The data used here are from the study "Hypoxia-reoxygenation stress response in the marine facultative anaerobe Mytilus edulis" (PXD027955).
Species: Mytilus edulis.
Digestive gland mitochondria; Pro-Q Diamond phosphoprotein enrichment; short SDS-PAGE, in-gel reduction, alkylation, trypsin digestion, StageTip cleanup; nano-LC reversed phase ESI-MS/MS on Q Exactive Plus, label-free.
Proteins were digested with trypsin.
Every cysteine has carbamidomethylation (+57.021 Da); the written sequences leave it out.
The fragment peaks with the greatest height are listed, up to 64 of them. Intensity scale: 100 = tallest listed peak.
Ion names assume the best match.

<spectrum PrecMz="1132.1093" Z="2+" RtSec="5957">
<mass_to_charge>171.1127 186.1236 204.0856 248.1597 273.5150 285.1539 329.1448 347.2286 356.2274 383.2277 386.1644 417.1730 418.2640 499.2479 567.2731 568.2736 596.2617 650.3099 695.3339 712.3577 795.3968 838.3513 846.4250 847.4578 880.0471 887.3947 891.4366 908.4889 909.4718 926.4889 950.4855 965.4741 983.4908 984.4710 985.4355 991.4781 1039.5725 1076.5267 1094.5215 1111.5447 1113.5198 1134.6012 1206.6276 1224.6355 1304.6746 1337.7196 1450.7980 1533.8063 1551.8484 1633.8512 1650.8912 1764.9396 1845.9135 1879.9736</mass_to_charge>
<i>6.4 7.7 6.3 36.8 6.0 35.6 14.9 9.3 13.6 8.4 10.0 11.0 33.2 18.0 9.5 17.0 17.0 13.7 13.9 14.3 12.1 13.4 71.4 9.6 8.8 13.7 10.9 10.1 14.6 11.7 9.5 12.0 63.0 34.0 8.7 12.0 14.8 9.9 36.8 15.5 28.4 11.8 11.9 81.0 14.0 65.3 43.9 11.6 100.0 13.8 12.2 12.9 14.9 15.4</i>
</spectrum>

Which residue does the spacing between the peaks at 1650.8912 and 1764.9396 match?
Subtraction gives 114.0484, which matches the residue mass of asparagine (N) (114.0429).

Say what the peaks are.
248.1597,y2
347.2286,y3
418.2640,y4
846.4250,y9
983.4908,y10
1111.5447,y11
1224.6355,y12
1337.7196,y13
1450.7980,y14
1551.8484,y15
1650.8912,y16
1764.9396,y17
1879.9736,y18
171.1127,b2
285.1539,b3
499.2479,b5
712.3577,b7
926.4889,b9
1039.5725,b10
1845.9135,b18
965.4741,y10-H2O
1094.5215,y11-NH3
1206.6276,y12-H2O
1533.8063,y15-H2O
596.2617,b6-NH3
695.3339,b7-NH3
795.3968,b8-H2O
908.4889,b9-H2O
909.4718,b9-NH3
950.4855,b19-NH3 2+
329.1448,internal NVD
386.1644,internal GNVD

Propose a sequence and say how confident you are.
LGNVDNVTLLLQHGANADAVTK (secure)

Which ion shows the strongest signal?
That's y15 at m/z 1551.8484, in other words the last 15 residues (TLLLQHGANADAVTK), charge 1+.